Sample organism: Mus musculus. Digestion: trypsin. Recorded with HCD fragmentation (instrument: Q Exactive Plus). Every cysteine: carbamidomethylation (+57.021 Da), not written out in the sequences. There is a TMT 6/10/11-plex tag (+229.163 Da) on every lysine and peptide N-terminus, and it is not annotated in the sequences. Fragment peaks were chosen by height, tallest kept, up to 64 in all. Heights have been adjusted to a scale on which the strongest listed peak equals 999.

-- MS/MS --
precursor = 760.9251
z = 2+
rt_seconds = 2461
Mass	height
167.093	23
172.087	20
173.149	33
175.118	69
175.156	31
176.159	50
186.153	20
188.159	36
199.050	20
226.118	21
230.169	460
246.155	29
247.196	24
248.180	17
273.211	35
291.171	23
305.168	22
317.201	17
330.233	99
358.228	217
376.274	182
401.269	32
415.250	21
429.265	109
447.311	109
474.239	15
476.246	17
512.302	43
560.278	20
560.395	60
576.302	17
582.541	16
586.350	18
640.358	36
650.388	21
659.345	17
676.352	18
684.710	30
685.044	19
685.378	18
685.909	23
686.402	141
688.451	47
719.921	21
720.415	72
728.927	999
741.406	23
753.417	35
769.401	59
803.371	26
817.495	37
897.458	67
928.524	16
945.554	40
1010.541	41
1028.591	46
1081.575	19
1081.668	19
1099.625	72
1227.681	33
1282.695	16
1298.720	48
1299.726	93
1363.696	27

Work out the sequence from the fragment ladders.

Precursor record: m/z 760.9251 | charge 2+ | neutral mass 1519.836 Da.

For the y series, read from the C-terminus and start from water plus a proton (19.018):
y1 376.274: +357.256 = K(+229.16)
y2 447.311: +71.037 = A
y3 560.395: +113.084 = L/I
y4 688.451: +128.056 = Q
y5 817.495: +129.044 = E
y6 945.554: +128.059 = Q
Mass difference, last y ion to MH+: 575.29 = possibly C(+57.02) + W, after taking off the terminal +229.16 (order not shown)

b series (read from the N-terminus; start 1.007, a proton):
b1 358.228: +357.221 = Q with the terminal +229.16
b2 429.265: +71.037 = A
b3 576.302: +147.037 = M(+15.99)

For the matched peptide, QAM[Oxidation]QEQLAK, the calculated mass is 1519.843 Da. The masses do not tell L from I, so that choice is not read from the ladders.

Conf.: almost certain, 99%
Interpreted peaks: 728.927 prec-CH4SO²⁺; 230.169 tag ion; 358.228 b1; 376.274 y1; 447.311 y2; 429.265 b2; 330.233 a1; 1099.625 y8-CH4SO; 897.458 b6-CH4SO; 560.395 y3; 769.401 b5-CH4SO; 688.451 y4; 1028.591 y7-CH4SO; 512.302 b3-CH4SO; 1010.541 b7-CH4SO; 945.554 y6; 817.495 y5; 640.358 b4-CH4SO; 401.269 a2; 1081.575 b8-CH4SO; 576.302 b3; 928.524 y6-NH3